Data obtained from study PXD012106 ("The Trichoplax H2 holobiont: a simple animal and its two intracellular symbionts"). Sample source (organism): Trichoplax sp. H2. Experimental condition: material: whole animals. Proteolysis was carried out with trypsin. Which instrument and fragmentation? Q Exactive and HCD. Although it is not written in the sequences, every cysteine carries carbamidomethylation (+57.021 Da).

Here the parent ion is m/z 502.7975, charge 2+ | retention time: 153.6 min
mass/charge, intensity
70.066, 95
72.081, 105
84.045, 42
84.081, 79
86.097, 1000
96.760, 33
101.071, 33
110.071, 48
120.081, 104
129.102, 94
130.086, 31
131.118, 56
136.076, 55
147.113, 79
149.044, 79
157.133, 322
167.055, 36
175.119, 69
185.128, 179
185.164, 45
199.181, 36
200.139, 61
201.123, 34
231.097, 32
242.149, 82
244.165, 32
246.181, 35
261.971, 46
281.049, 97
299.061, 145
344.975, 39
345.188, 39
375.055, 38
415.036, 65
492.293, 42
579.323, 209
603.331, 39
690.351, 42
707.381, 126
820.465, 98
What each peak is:
- 175.119: y1
- 492.293: y4
- 579.323: y5
- 707.381: y6
- 820.465: y7
- 185.128: b2
- 690.351: y6-NH3
- 345.188: y6-H2O++
- 157.133: a2
- 242.149: internal IQ
- 72.081: imm V
- 84.045: imm Q-NH3
- 86.097: imm L/I
- 101.071: imm Q
- 120.081: imm F
First choice: AIIQSAVFR (99%)
Modifications: none
Monoisotopic mass: 1003.5815 Da
Error: -1.0 ppm
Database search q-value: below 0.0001
Order taken from the database: A1-I2, A6-F8